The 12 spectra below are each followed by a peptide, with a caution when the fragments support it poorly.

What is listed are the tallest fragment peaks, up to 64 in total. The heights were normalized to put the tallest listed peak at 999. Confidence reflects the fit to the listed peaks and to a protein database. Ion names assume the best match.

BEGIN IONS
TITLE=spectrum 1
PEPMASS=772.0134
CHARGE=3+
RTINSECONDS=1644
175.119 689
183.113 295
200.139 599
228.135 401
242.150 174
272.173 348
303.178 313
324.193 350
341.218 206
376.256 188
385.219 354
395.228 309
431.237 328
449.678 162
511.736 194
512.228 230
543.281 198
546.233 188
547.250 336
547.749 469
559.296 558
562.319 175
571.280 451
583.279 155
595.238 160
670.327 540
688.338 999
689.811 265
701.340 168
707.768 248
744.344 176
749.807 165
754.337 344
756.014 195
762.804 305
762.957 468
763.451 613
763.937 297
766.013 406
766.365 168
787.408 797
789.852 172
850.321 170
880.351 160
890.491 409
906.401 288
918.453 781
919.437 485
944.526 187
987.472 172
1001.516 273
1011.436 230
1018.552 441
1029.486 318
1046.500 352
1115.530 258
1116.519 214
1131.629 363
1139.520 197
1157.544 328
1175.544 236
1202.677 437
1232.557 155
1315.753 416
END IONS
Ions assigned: y1 = 175.12; y2 = 303.18; b3 = 385.22; y3 = 431.24; b8(2+) = 449.68; y4 = 559.30; b5 = 571.28; y5-H2O = 670.33; y5 = 688.34; p-H2O(3+) = 766.01; y6 = 787.41; y7 = 918.45; b9 = 1011.44; y8-NH3 = 1029.49; y8 = 1046.50; y9-H2O = 1157.54; y9 = 1175.54
Proposed peptide: RLDGESSELQEQMVEQQQR plus an aluminium ion in place of three protons (+23.958 Da), site not determined (90%)
Source protein: Myosin-14 (MYH14, Q7Z406)
Location: 1076-1094

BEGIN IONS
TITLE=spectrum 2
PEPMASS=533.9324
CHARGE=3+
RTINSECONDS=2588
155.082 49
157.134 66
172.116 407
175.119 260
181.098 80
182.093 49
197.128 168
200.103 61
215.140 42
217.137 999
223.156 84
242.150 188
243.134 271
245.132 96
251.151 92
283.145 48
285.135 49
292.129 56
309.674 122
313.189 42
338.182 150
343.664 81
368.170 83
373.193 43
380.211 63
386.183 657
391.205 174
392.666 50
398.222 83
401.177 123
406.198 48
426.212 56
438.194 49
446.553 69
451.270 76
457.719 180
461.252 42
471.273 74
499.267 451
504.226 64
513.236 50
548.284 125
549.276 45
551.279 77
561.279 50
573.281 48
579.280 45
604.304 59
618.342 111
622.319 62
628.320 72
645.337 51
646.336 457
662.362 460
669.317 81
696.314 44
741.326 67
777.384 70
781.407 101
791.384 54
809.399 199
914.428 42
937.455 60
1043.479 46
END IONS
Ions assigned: y1 = 175.12; a2 = 217.14; b2 = 245.13; int. IQA = 313.19; y2 = 338.18; b3 = 373.19; y6-NH3(2+) = 392.67; y6(2+) = 401.18; b4-H2O = 426.21; y3 = 451.27; y7(2+) = 457.72; y8-H2O(2+) = 513.24; y4-NH3 = 548.28; y5-NH3 = 645.34; y5 = 662.36; y7 = 914.43; y8 = 1043.48
Proposed peptide: MIQALELDPNLYR with an aluminium ion in place of three protons (+23.958 Da); the site is not settled (90%)
Source protein: Myosin-14 (MYH14, Q7Z406)
Location: 767-779

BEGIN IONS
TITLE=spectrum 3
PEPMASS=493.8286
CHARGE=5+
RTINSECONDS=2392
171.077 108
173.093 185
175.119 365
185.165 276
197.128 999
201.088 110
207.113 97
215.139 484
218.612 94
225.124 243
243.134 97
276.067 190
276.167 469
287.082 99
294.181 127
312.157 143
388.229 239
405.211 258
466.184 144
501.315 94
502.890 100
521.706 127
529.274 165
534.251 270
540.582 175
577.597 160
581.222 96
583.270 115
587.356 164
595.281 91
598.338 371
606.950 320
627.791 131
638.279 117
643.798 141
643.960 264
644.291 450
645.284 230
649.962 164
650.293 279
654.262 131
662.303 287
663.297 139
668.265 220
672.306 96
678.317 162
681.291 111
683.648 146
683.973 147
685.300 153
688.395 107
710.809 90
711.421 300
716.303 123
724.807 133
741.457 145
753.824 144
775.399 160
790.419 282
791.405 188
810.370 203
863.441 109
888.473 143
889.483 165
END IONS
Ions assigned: int. EA-CO = 173.09; y1 = 175.12; int. EA = 201.09; a2 = 215.14; b2-H2O = 225.12; b2 = 243.13; y2 = 276.17; b3-H2O = 312.16; y3 = 405.21; y12(3+) = 502.89; y4 = 534.25; y13(3+) = 540.58; y14(3+) = 583.27; y15(3+) = 606.95; y10(2+) = 627.79; y5-H2O = 644.29; y5-NH3 = 645.28; y16(3+) = 649.96; y16(3+) M+1 = 650.29; y5 = 662.30; y17(3+) = 683.65; y11(2+) = 685.30; y12(2+) = 753.82; y6 = 775.40; y13(2+) = 810.37; y7 = 888.47
Proposed peptide: ELSSTEAQLHDAQELLQEETR plus a calcium ion in place of two protons (+37.947 Da), site not determined (90%)
Source protein: Myosin-14 (MYH14, Q7Z406)
Location: 1326-1346

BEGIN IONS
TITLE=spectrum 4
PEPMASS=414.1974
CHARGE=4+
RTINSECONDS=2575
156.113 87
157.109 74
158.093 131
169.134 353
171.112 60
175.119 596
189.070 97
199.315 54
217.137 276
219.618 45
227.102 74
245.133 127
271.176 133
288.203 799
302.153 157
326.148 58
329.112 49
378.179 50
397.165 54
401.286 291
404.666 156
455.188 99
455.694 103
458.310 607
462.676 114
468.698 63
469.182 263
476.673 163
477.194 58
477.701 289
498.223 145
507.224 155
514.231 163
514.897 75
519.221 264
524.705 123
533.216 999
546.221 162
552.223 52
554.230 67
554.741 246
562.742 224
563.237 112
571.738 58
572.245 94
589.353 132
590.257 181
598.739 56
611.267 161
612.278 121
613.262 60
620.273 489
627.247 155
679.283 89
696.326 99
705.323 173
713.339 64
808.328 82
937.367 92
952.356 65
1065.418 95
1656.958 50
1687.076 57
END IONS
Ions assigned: y1-H2O = 157.11; y1-NH3 = 158.09; int. GI = 171.11; y1 = 175.12; int. MG = 189.07; a2 = 217.14; b2 = 245.13; y2-NH3 = 271.18; y2 = 288.20; b3 = 302.15; y3 = 401.29; y4 = 458.31; y9-H2O(2+) = 562.74; y9-NH3(2+) = 563.24; y9(2+) = 571.74; y5 = 589.35; y10-H2O(2+) = 611.27; y10(2+) = 620.27; b6 = 679.28; y12-H2O(2+) = 696.33; y12(2+) = 705.32; b7 = 808.33; b8 = 937.37; b9 = 1065.42
Proposed peptide: IMGIPEEEQMGLLR plus a calcium ion in place of two protons (+37.947 Da), site not determined (90%)
Source protein: Myosin-9 (MYH9, P35579)
Location: 328-341

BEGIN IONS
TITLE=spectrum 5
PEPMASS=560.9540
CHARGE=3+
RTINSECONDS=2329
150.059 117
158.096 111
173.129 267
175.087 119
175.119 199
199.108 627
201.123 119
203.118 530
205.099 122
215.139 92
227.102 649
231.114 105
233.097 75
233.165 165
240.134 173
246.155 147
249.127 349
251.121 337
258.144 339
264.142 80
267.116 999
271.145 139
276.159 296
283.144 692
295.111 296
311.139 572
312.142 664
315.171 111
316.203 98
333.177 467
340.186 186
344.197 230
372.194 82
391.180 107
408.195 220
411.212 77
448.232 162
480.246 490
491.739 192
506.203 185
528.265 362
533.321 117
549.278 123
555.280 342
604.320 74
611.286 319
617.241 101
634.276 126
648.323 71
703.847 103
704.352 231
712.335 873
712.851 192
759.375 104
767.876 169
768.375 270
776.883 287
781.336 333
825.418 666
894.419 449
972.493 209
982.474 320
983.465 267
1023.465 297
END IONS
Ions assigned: y1 = 175.12; b2-NH3 = 240.13; y2 = 246.16; b8-H2O(2+) = 480.25; p-NH3(3+) = 555.28; y11(2+) = 648.32; y12-H2O(2+) = 703.85; y6 = 704.35; y12(2+) = 712.85; y13-H2O(2+) = 767.88; y13-NH3(2+) = 768.38; y13(2+) = 776.88
Proposed peptide: KQELELVVSELEAR with a calcium ion in place of two protons (+37.947 Da); the site is not settled (35%)

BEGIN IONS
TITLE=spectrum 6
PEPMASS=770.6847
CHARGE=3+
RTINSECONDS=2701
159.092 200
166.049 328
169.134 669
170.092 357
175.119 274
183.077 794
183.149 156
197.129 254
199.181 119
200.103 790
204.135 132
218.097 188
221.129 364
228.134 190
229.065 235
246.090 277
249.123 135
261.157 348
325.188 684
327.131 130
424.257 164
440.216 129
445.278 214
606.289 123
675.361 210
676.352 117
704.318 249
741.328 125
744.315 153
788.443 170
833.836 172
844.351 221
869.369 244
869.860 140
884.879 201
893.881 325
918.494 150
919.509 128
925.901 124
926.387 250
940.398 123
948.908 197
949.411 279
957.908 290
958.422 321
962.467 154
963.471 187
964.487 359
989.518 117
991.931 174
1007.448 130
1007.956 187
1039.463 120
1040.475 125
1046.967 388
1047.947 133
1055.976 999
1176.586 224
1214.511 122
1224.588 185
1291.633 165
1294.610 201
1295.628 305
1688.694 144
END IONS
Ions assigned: Imm-W = 159.09; b2-NH3 = 183.08; b2 = 200.10; y2 = 204.14; int. LGG = 228.13; y3 = 261.16; int. QPV = 325.19; int. PVQV = 424.26; y5 = 445.28; y20(3+) = 704.32; y14(2+) = 744.32; y16(2+) = 844.35; y17-H2O(2+) = 884.88; y17(2+) = 893.88; y18-H2O(2+) = 948.91; y18-NH3(2+) = 949.41; y18(2+) = 957.91; y9 = 964.49; y19(2+) = 1007.45; y19(2+) M+1 = 1007.96; y20-H2O(2+) = 1046.97; y20(2+) = 1055.98; y11 = 1214.51
Proposed peptide: AQPVQVAEGSEPDGFWEALGGK with a calcium ion in place of two protons (+37.947 Da); the site is not settled (90%)
Source protein: Gelsolin (GSN, P06396)
Location: 627-648

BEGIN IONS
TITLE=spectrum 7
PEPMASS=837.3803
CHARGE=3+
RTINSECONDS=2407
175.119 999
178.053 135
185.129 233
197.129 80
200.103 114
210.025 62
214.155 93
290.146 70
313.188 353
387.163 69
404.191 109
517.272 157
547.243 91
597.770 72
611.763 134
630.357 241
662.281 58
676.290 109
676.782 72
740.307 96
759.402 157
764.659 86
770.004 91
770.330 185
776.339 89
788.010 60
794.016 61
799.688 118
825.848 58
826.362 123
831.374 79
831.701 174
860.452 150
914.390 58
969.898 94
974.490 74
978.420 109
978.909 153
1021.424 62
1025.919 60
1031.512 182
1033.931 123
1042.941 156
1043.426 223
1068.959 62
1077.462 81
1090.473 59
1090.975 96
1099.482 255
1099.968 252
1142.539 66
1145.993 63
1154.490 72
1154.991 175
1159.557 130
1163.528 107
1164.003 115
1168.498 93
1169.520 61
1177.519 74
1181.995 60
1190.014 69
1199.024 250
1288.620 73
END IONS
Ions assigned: y1 = 175.12; b2 = 185.13; int. AQ = 200.10; y2 = 290.15; b3 = 313.19; y3-NH3 = 387.16; y3 = 404.19; y4 = 517.27; y5 = 630.36; y6 = 759.40; y20(3+) = 799.69; p-H2O(3+) = 831.37; p-NH3(3+) = 831.70; y7 = 860.45; y16-NH3(2+) = 969.90; y8 = 974.49; y16(2+) = 978.42; y9 = 1031.51; y17-H2O(2+) = 1033.93; y17(2+) = 1042.94; y18-H2O(2+) = 1090.47; y18-NH3(2+) = 1090.98; y18(2+) = 1099.48; y10-NH3 = 1142.54; y19-H2O(2+) = 1154.49; y19-NH3(2+) = 1154.99; y10 = 1159.56; y19(2+) = 1163.53; y20-H2O(2+) = 1190.01; y20(2+) = 1199.02; y11 = 1288.62
Proposed peptide: IAQLEEELEEEQGNTELINDR and a potassium ion in place of a proton (+37.956 Da), position not fixed by the fragments (90%)
Source protein: Myosin-9 (MYH9, P35579)
Location: 1731-1751

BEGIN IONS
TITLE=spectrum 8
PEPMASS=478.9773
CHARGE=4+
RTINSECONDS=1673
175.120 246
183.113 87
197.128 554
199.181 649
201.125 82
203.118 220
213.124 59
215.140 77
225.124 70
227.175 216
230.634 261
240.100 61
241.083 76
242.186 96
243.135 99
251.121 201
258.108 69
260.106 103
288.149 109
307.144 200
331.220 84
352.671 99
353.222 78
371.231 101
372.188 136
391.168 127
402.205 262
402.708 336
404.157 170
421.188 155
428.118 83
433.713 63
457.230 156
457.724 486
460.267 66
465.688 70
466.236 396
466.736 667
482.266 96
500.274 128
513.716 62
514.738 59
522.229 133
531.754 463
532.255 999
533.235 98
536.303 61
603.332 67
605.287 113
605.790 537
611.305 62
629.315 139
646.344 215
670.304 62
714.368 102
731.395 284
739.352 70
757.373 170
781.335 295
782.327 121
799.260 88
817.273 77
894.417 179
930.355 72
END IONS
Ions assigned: b2 = 242.19; y2 = 307.14; b3-H2O = 353.22; b3 = 371.23; y3-NH3 = 404.16; y3 = 421.19; y7(2+) = 465.69; b4-H2O = 482.27; b4 = 500.27; y8-NH3(2+) = 513.72; y8(2+) = 522.23; b5-H2O = 611.31; b5 = 629.32; b6-H2O = 739.35; b6 = 757.37; y6-H2O = 799.26; y6 = 817.27; y7 = 930.36
Proposed peptide: KLEEEQIILEDQNC[Carbamidomethyl]K plus an aluminium ion in place of three protons (+23.958 Da), site not determined (90%)
Source protein: Myosin-9 (MYH9, P35579)
Location: 975-989

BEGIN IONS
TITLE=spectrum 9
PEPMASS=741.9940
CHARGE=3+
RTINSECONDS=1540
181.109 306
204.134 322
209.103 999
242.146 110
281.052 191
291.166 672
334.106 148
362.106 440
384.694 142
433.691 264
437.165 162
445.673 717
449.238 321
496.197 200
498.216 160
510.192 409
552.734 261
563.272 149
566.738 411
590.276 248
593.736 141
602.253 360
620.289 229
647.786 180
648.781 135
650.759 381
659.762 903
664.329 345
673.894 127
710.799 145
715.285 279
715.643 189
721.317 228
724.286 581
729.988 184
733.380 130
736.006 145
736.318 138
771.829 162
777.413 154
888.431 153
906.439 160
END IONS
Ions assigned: a2 = 181.11; y2 = 204.13; b2 = 209.10; y3 = 291.17; a3 = 334.11; b3 = 362.11; b7-NH3(2+) = 437.17; b7(2+) = 445.67; y5 = 449.24; b8(2+) = 510.19; y6 = 563.27; b9(2+) = 566.74; b10-NH3(2+) = 593.74; b10(2+) = 602.25; b11-H2O(2+) = 650.76; b11(2+) = 659.76; y7 = 664.33; b12-H2O(2+) = 715.29; b12(2+) = 724.29; p-H2O(3+) = 736.01; p-NH3(3+) = 736.32; b13-H2O(2+) = 771.83; y8 = 777.41; y9-H2O = 888.43; y9 = 906.44
Proposed peptide: HAEQERDELADEITNSASGK plus an aluminium ion in place of three protons (+23.958 Da), site not determined (90%)
Source protein: Myosin-10 (MYH10, P35580)
Location: 1705-1724

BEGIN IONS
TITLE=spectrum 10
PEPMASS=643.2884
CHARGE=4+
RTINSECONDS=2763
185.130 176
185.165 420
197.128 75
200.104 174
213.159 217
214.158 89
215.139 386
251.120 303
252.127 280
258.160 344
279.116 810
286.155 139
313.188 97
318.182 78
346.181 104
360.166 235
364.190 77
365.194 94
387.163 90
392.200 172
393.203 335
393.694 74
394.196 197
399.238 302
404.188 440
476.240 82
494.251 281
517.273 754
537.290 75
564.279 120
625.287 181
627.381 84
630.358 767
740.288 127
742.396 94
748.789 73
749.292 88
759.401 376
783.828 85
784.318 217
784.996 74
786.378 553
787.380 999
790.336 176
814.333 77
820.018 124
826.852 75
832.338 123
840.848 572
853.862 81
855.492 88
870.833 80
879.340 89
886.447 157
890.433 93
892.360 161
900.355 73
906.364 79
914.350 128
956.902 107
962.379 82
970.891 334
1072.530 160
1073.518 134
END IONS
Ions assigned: b2 = 185.13; b3 = 313.19; y3-NH3 = 387.16; y3 = 404.19; y4 = 517.27; y5 = 630.36; y6 = 759.40; y7 = 890.43
Proposed peptide: IAQLEEELEEEQSNMELLNDR with a potassium ion in place of a proton (+37.956 Da); the site is not settled (40%)

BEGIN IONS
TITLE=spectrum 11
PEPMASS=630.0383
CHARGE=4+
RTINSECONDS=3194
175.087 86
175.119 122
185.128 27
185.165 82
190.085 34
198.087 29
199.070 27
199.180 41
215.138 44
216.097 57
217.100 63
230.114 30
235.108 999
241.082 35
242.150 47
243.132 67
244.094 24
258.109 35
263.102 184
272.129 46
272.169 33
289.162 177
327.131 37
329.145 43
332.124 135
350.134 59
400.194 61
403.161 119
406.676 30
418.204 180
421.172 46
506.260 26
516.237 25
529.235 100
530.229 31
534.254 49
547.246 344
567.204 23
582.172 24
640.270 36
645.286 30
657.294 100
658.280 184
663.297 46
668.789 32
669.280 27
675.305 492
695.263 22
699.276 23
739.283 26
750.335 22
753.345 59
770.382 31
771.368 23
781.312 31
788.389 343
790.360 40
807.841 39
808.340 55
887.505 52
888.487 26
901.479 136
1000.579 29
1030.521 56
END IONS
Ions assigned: nothing assigned
Proposed peptide: no peptide assigned

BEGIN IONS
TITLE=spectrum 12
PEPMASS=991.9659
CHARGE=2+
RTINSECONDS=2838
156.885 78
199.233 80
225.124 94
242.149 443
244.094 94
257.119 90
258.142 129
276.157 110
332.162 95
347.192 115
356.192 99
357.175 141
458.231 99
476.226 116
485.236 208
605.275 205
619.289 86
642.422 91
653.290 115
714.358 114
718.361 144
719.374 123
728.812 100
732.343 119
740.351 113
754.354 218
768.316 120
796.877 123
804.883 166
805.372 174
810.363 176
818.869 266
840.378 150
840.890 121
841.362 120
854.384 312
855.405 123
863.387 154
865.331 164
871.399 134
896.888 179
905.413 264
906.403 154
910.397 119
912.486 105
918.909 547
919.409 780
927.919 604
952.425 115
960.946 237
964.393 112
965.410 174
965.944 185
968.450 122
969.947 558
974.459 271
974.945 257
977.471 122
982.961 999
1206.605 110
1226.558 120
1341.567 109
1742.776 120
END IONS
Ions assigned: b2-NH3 = 225.12; b2 = 242.15; y2-H2O = 258.14; y2 = 276.16; y3 = 347.19; b3 = 356.19; int. NEL = 357.18; y4-H2O = 458.23; y4 = 476.23; b4 = 485.24; y5 = 605.28; y6 = 718.36; y14-H2O(2+) = 805.37; b7 = 865.33; y15(2+) = 871.40; b8 = 964.39; p-H2O(2+) = 982.96
Proposed peptide: LQNELDNVSTLLEEAEK + a calcium ion in place of two protons (+37.947 Da) (site open) (90%)
Source protein: Myosin-10 (MYH10, P35580)
Location: 1285-1301

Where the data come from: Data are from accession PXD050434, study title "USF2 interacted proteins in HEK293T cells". The sample analysed here came from Homo sapiens. The sample: strain: HEK293T; material: cells; genotype: overexpression of GFP-USF2; treatment: GFP-Trap pull-down (bait GFP-USF2); extract: GFP-Trap eluate. The digestion used trypsin. Spectra from Orbitrap Exploris 240, fragmentation method HCD.